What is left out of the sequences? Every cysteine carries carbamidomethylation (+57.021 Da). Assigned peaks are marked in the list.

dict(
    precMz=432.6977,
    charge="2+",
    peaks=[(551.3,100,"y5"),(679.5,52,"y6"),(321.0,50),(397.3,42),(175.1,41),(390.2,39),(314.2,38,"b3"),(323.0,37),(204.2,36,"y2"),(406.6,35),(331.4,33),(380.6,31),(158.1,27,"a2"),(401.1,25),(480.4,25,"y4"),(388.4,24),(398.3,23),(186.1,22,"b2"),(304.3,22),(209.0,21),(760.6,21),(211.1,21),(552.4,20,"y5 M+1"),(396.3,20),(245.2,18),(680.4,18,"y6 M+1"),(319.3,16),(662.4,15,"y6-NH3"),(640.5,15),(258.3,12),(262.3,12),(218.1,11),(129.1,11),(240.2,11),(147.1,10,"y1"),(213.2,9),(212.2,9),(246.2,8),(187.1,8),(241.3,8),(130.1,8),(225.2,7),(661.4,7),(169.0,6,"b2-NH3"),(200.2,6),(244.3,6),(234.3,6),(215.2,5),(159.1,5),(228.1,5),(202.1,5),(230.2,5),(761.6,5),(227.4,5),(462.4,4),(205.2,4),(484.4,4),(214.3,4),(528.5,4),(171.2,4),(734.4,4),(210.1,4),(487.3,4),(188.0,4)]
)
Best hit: NAQAEM[+15.9949]GK (prob. 0.95)
PTMs: oxidation on M6; Chemical formula: C33H57N11O14S; Share of listed intensity explained: 33%; Bonds covered: 5 of 7; Protein match: SH3 and PX domain-containing protein 2A (SH3PXD2A, Q5TCZ1); Position in protein: 676-683; Species: Homo sapiens; Order not shown by the fragments: N1-A2, E5-M6

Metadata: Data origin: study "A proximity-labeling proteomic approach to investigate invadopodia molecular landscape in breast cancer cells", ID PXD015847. The sample is from Homo sapiens. Recorded for this sample: strain: MDA-MB-231; material: cells; extract: avidin pulldown of biotinylated proteins. The proteins underwent trypsin digestion. Analysis was carried out on LTQ Orbitrap Velos. MS2 resolution: low (0.5 m/z tolerance).